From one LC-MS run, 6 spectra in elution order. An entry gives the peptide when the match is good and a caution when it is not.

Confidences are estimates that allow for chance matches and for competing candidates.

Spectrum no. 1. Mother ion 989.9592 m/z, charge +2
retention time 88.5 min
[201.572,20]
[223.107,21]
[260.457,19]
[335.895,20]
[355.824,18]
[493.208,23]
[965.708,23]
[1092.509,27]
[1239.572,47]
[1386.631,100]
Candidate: SYGNAVFFSDEKEEVEK as its M+1 isotope
Reliability: 0.90
Next best: n/a
Order not shown by the fragments: S1-A5, S9-K17
Assigned peaks: a2 223.107, b5 493.208, y9 1092.509, y10 1239.572, y11 1386.631

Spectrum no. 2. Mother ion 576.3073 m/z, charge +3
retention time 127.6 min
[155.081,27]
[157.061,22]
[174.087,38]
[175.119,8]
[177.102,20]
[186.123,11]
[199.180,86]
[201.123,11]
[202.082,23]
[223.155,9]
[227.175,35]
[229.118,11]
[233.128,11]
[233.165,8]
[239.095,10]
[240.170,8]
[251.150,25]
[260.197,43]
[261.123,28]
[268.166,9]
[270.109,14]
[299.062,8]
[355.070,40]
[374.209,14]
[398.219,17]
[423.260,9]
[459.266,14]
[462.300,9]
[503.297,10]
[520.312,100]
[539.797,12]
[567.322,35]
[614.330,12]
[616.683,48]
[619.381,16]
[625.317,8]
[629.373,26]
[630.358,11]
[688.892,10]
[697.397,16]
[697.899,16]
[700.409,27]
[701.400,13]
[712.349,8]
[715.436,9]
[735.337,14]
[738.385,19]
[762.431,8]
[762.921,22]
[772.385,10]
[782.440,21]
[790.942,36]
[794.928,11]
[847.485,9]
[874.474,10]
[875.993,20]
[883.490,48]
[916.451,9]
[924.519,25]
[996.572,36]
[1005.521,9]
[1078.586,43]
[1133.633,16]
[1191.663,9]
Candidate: NSMFIHLTYVPYIK as its M+1 isotope
Reliability: 0.99
Next best: n/a
Order not shown by the fragments: N1-S2, F4-I5, I13-K14
Assigned peaks: a2 174.087, b2 202.082, y2 260.197, internal-PYI 374.209, internal-FIH 398.219, y3 423.260, y4 520.312, y9^2+ 567.322, y5 619.381, y11^2+ 697.397, y11^2+ isotope 697.899, y12^2+ 762.921, y6 782.440, y7 883.490, y8 996.572, y9 1133.633

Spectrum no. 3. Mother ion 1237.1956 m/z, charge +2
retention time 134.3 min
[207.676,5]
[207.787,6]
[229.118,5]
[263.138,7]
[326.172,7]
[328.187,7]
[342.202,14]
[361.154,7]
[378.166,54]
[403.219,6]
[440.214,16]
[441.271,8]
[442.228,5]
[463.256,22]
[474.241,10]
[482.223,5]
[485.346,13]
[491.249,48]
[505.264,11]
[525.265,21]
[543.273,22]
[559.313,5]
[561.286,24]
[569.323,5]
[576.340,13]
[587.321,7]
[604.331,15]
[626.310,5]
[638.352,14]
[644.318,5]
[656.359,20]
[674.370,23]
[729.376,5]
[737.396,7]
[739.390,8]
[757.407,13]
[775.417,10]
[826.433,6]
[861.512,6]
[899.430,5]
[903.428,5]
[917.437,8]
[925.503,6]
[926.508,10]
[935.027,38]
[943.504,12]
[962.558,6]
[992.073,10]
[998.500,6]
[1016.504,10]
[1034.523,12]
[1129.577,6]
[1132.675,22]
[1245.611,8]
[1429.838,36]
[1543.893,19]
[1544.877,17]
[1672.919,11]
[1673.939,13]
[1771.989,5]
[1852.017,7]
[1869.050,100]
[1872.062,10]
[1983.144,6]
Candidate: YVDLLPVENPTVGLTAGFTPLKK as its M+1 isotope
Reliability: 0.99
Next best: n/a
Order not shown by the fragments: Y1-V2, P10-V12, G13-L14, A16-T19, P20-K23
Assigned peaks: internal-DL 229.118, b2 263.138, internal-PVE 326.172, internal-VDL 328.187, internal-DLL 342.202, b3 378.166, internal-PVEN 440.214, internal-VDLL 441.271, a4 463.256, y4 485.346, b4 491.249, a5 576.340, b5 604.331, y8 861.512, y18-NH3^2+ 926.508, y18^2+ 935.027, y9 962.558, y11 1132.675, y14 1429.838, y15 1543.893, y16 1672.919, y17 1771.989, y18-NH3 1852.017, y18 1869.050

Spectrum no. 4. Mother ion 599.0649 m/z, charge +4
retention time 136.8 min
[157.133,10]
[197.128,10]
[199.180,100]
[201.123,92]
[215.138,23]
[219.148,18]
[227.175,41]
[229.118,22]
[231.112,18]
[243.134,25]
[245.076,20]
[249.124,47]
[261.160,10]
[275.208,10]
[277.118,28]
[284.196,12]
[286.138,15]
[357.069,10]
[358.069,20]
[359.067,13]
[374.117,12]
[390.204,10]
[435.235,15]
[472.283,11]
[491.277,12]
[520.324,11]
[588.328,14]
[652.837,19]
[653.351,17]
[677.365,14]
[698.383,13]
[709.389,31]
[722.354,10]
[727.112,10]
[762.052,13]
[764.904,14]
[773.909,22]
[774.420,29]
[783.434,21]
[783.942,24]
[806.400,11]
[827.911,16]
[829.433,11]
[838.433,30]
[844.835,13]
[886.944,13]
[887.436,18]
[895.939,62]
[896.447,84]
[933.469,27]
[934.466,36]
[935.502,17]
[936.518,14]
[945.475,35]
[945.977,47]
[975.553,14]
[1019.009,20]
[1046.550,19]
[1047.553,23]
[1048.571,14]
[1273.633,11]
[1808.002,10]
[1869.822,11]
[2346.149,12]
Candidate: IIEFVDEEIEKLQEEIC[Carbamidomethyl]KK as its M+1 isotope
Reliability: 0.99
Next best: n/a
Order not shown by the fragments: E15-I16
Assigned peaks: a2 199.180, b2 227.175, y2 275.208, internal-DEE 374.117, internal-IEF 390.204, y3 435.235, y9^2+ 588.328, y10^2+ 652.837, y5 677.365, y11^2+ 709.389, y12-H2O^2+ 764.904, y12^2+ 773.909, y6 806.400, y13-H2O^2+ 829.433, y13^2+ 838.433, y14-H2O^2+ 886.944, y14-NH3^2+ 887.436, y14^2+ 895.939, y14^2+ isotope 896.447, y7 934.466, y15^2+ 945.475, y15^2+ isotope 945.977, y16^2+ 1019.009, y8 1047.553

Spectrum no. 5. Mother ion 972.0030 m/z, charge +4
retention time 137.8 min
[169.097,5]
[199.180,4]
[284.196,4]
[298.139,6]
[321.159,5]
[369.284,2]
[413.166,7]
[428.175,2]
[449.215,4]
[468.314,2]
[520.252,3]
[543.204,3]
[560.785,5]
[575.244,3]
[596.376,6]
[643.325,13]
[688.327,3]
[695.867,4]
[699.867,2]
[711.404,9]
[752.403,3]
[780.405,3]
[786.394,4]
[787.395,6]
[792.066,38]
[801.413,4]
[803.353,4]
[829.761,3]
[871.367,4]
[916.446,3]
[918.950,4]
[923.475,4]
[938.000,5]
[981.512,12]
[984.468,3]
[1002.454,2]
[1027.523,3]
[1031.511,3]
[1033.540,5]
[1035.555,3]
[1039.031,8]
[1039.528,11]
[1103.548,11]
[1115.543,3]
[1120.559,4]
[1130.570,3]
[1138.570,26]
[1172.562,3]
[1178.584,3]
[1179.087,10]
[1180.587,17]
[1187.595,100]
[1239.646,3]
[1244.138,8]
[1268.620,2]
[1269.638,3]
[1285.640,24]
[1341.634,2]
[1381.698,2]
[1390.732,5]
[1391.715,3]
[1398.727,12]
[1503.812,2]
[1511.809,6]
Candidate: ILGLAQDPDSQFLIPAEDSGSNIISNRPGVFIAGAC[Propionamide]K
Reliability: 0.75
Next best: another sequence or form 0.25
Assigned peaks: internal-PA 169.097, a2 199.180, b3 284.196, internal-PAE 298.139, y2 321.159, internal-PAED 413.166, internal-PDSQ 428.175, y4 449.215, b5 468.314, y5 520.252, internal-PDSQF 575.244, b6 596.376, internal-PDSQFL 688.327, y13^2+ 695.867, b7 711.404, y14^2+ 752.403, y7 780.405, y23^3+ 792.066, y24^3+ 829.761, b9 923.475, y18^2+ 938.000, y19^2+ 981.512, y10 1033.540, y20^2+ 1039.031, y20^2+ isotope 1039.528, y21^2+ 1103.548, b11-H2O 1120.559, b11 1138.570, y23-H2O^2+ 1178.584, y23-NH3^2+ 1179.087, y23^2+ 1187.595, y24^2+ 1244.138, b12-NH3 1268.620, b12 1285.640, b13-NH3 1381.698, y13 1390.732, b13 1398.727, y14 1503.812, b14 1511.809

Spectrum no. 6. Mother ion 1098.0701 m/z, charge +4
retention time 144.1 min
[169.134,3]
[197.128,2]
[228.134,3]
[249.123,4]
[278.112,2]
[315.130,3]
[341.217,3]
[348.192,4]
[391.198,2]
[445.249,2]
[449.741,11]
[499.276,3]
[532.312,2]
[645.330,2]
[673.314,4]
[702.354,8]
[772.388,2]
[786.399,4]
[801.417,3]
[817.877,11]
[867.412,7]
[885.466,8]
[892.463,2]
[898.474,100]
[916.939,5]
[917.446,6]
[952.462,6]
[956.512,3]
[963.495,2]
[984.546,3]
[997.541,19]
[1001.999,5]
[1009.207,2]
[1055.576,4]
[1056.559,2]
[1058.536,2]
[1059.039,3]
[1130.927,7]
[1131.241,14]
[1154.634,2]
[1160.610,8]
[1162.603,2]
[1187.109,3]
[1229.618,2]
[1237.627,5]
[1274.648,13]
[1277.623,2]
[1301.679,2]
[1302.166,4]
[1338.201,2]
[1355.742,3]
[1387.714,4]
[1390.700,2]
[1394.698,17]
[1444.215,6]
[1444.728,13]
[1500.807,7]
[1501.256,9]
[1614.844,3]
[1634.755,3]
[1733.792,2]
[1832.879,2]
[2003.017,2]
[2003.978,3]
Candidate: TFVLADEKEDELEDVVAVLKETQADVLINYVPVGAEQAAR as its M+2 isotope
Reliability: 0.95
Next best: n/a
Order not shown by the fragments: T1-F2, L4-A5, D6-D14, K20-E21, A24-D25, A35-E36, Q37-R40
Assigned peaks: internal-VP-CO 169.134, internal-VP 197.128, internal-IN 228.134, b2 249.123, internal-NY 278.112, internal-QAD 315.130, internal-LIN 341.217, b3 348.192, internal-INY 391.198, y4 445.249, y9^2+ 449.741, y10^2+ 499.276, b5 532.312, y6 645.330, y7 702.354, y8 801.417, b14^2+ 817.877, b15^2+ 867.412, y9 898.474, b16^2+ 916.939, b16^2+ isotope 917.446, b17^2+ 952.462, y10 997.541, b18^2+ 1001.999, b19^2+ 1058.536, b19^2+ isotope 1059.039, b30^3+ 1130.927, y11 1160.610, b21^2+ 1187.109, b22^2+ 1237.627, y12 1274.648, b23^2+ 1301.679, y13 1387.714, b25^2+ 1394.698, b26^2+ 1444.215, b26^2+ isotope 1444.728, y14 1500.807, b14 1634.755, b15 1733.792, b16 1832.879, b18 2003.017

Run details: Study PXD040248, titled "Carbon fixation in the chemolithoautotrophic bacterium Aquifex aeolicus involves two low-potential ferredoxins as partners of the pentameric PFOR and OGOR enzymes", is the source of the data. Origin (species): Aquifex aeolicus. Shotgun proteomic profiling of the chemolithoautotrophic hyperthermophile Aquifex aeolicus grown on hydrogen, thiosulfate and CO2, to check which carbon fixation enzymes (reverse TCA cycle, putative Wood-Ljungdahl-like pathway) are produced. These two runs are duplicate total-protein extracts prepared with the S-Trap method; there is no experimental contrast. Digestion was done with trypsin. MS instrument: Q Exactive | fragmentation: HCD.